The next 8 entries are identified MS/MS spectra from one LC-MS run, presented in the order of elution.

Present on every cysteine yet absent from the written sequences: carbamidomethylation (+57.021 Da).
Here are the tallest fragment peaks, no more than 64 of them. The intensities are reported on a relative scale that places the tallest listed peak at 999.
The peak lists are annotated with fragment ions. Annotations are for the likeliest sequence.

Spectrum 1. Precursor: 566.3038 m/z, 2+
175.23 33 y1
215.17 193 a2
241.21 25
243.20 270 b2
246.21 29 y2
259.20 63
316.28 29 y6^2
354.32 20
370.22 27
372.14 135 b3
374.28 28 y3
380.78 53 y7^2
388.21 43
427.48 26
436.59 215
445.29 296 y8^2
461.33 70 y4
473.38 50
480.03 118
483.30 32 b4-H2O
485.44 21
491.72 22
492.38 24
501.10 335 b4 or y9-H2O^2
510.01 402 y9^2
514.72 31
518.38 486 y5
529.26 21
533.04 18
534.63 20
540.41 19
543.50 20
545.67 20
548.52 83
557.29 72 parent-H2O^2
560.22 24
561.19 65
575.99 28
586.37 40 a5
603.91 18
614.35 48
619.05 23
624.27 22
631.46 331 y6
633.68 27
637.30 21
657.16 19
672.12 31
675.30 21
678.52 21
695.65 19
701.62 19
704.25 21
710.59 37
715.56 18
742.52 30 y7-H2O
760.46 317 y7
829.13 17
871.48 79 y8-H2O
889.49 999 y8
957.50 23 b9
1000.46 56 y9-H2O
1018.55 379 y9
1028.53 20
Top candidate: IEEELGSKAR
Chance of being right: 99%
Alternative assignments: none in contention
Bonds covered: 9 of 9; Observed mass: 1130.593 Da; Order not shown by the fragments: none

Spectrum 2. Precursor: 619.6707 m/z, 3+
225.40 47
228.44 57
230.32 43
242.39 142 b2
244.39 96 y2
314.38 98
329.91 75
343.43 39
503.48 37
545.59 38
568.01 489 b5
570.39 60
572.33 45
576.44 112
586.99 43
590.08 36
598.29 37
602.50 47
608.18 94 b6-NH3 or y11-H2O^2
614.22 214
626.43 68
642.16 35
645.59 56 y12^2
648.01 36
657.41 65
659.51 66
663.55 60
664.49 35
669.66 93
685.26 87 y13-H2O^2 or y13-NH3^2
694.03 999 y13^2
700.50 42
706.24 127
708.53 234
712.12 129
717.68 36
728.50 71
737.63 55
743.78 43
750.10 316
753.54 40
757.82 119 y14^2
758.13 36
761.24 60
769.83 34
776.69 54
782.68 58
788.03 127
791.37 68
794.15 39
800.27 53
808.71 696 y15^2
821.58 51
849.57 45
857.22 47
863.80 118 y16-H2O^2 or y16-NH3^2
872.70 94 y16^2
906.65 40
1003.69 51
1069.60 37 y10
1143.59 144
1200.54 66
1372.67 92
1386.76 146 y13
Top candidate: IQTQPGYANTLRQAAPK
Chance of being right: 90%
Alternative assignments: none in contention
Bonds covered: 7 of 16; Observed mass: 1855.990 Da; Order not shown by the fragments: G6-Y7, A8-A15, P16-K17

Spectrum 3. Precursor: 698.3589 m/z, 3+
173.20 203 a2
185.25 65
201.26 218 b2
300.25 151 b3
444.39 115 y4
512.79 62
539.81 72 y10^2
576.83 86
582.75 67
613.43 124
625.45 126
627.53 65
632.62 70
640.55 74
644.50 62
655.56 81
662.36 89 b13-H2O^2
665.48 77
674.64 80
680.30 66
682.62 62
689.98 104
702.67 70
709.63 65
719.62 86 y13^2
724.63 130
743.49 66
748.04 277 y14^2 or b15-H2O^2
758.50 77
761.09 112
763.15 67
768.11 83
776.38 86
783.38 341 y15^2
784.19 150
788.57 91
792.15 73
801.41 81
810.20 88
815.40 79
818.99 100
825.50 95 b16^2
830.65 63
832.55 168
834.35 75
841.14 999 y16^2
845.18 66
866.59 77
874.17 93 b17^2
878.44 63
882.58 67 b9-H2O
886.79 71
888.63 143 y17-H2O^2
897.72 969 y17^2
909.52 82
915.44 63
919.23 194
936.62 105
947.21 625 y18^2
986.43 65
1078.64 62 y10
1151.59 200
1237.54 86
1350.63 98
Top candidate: SLVIDAGEDDLGRGNHPLSK
Chance of being right: 90%
Alternative assignments: none in contention
Bonds covered: 8 of 19; Observed mass: 2092.055 Da; Order not shown by the fragments: S1-L2, A6-G7, E8-D10, L11-H16, L18-K20

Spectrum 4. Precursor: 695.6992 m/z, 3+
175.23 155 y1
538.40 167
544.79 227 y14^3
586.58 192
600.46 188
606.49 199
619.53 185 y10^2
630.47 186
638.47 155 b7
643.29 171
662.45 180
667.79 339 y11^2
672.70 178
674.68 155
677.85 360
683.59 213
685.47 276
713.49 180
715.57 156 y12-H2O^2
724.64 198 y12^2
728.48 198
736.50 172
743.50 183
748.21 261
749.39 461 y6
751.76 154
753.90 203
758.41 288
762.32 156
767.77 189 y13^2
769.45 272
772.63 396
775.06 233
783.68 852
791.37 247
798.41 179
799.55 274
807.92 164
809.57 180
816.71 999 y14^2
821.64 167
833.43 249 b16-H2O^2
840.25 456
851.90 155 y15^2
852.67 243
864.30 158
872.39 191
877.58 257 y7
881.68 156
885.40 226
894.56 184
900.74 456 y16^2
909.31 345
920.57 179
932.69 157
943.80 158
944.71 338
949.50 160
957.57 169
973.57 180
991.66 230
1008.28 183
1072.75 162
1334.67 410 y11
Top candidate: TPSPAPSLPSSWKYSPNIR
Chance of being right: 99%
Alternative assignments: none in contention
Bonds covered: 10 of 18; Observed mass: 2084.076 Da; Order not shown by the fragments: T1-S3, S10-W12, Y14-I18

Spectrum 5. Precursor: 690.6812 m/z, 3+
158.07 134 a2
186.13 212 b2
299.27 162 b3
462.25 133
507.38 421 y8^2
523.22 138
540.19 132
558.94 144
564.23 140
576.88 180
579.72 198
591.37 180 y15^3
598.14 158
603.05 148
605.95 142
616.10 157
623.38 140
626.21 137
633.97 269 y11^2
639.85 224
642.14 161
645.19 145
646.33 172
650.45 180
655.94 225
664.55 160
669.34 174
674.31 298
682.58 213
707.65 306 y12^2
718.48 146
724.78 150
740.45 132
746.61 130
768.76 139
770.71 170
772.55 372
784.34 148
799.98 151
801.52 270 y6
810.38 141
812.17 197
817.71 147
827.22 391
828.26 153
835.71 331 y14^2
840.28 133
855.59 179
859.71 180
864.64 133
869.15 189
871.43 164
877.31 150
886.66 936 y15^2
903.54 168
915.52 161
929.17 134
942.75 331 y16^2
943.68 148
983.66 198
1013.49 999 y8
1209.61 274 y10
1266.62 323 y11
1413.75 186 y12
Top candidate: NALTQEFGPVPDTARYYK
Chance of being right: 90%
Alternative assignments: none in contention
Bonds covered: 8 of 17; Observed mass: 2069.022 Da; Order not shown by the fragments: N1-A2, Q5-E6, P9-V10, P11-D12, T13-K18

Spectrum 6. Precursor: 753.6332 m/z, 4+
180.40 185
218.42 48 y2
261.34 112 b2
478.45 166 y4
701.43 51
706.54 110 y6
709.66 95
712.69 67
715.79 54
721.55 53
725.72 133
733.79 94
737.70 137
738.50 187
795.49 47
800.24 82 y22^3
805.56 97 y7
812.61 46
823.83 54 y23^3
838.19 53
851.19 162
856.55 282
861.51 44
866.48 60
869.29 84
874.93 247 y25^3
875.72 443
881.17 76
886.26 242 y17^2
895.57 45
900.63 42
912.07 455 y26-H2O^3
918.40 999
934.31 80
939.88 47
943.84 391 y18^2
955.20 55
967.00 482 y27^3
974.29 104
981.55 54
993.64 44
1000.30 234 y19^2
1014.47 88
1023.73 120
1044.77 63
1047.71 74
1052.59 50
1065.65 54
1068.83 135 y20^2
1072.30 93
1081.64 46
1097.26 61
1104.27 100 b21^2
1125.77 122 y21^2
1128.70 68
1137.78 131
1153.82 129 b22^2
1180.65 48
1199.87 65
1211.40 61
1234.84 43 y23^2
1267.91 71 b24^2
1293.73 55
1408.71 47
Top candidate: IM(ox)EGPAFNHLDAPVVRVTGADVPMPYAK
Chance of being right: 99%
Alternative assignments: none in contention
Bonds covered: 14 of 27; Observed mass: 3010.504 Da; Order not shown by the fragments: G4-P5, A12-D21, P23-M24, P25-Y26, A27-K28

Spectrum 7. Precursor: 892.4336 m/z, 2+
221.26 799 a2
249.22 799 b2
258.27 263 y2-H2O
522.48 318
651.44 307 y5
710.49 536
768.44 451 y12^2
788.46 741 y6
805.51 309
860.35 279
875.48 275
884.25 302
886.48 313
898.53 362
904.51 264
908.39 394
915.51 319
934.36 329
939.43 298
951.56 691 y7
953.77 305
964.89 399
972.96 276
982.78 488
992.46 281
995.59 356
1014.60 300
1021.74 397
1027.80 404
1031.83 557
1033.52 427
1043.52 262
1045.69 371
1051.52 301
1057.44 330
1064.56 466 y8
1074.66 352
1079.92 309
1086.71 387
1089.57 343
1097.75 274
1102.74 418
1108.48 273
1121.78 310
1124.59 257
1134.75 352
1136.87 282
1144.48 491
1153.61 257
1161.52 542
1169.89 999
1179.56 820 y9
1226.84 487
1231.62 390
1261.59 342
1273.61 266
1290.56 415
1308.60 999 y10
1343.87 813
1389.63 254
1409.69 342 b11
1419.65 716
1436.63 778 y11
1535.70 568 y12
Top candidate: TFVQEDIYHEFVEK
Chance of being right: 99%
Alternative assignments: none in contention
Bonds covered: 9 of 13; Observed mass: 1782.853 Da; Order not shown by the fragments: T1-F2, E10-F11, V12-K14

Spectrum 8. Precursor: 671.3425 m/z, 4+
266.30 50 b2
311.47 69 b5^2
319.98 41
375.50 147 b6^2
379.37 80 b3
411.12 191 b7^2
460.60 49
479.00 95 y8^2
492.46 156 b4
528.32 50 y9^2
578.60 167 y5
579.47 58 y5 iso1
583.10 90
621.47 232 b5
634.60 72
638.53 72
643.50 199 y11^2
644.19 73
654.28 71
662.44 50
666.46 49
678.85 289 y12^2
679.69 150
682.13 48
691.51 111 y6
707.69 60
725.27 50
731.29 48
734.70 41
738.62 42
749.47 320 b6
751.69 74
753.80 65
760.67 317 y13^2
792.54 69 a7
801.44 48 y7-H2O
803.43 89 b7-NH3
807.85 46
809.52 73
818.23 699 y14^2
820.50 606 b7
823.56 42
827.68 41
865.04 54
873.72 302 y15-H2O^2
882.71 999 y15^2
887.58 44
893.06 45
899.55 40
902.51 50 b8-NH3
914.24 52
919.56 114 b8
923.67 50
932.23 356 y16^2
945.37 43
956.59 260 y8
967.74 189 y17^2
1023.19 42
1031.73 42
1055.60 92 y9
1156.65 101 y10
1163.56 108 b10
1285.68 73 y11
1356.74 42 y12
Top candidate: HQILEQAVEDYAETVHQLSKTSR
Chance of being right: 99%
Alternative assignments: none in contention
Bonds covered: 16 of 22; Observed mass: 2681.341 Da; Order not shown by the fragments: H1-Q2, H16-Q17, S19-R23

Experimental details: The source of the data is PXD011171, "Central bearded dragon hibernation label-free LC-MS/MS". Species sampled: Pogona vitticeps. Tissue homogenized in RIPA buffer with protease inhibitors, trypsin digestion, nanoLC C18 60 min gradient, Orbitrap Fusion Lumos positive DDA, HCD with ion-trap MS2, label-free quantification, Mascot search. Digestion was done with trypsin. The instrument was Orbitrap Fusion Lumos. Fragment tolerance: 0.5 m/z.